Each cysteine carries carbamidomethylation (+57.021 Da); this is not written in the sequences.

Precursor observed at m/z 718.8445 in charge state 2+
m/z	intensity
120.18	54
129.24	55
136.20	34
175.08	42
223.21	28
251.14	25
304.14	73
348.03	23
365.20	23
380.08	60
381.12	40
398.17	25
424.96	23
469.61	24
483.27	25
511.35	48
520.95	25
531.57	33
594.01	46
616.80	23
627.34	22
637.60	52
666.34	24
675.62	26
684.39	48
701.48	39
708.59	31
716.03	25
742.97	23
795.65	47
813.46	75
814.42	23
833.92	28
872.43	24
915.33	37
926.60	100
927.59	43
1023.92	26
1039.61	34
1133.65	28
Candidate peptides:
  YSFLIEGHADER [0.99]
Formula: C64H93N17O21 | Calculated mass: 1435.6732 Da | Mass error: +0.9 ppm | Share of listed intensity explained: 55% | Bond coverage: 9 of 11 | Protein match: Peptidoglycan-associated lipoprotein (pal, A0AAX3WF52) | Taxon: Methylorubrum extorquens | Observed mass: 1435.674 Da
Ions assigned:
120.18	54	Imm-F
129.24	55	n/a
136.20	34	n/a
175.08	42	y1
223.21	28	a2
251.14	25	b2
304.14	73	y2
348.03	23	n/a
365.20	23	n/a
380.08	60	n/a
381.12	40	n/a
398.17	25	b3
424.96	23	n/a
469.61	24	n/a
483.27	25	a4
511.35	48	b4
520.95	25	n/a
531.57	33	n/a
594.01	46	y10(2+)
616.80	23	n/a
627.34	22	y5
637.60	52	y11(2+)
666.34	24	y6-H2O
675.62	26	n/a
684.39	48	y6
701.48	39	n/a
708.59	31	n/a
716.03	25	n/a
742.97	23	n/a
795.65	47	n/a
813.46	75	y7
814.42	23	y7 isotope
833.92	28	n/a
872.43	24	n/a
915.33	37	n/a
926.60	100	y8
927.59	43	y8 isotope
1023.92	26	n/a
1039.61	34	y9
1133.65	28	b10

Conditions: Derived from Methylorubrum extorquens PA1. Sample conditions: strain: PA1; material: bacterial cells. Protease: trypsin. These are HCD spectra acquired on Orbitrap Fusion. Fragment tolerance: 0.5 m/z.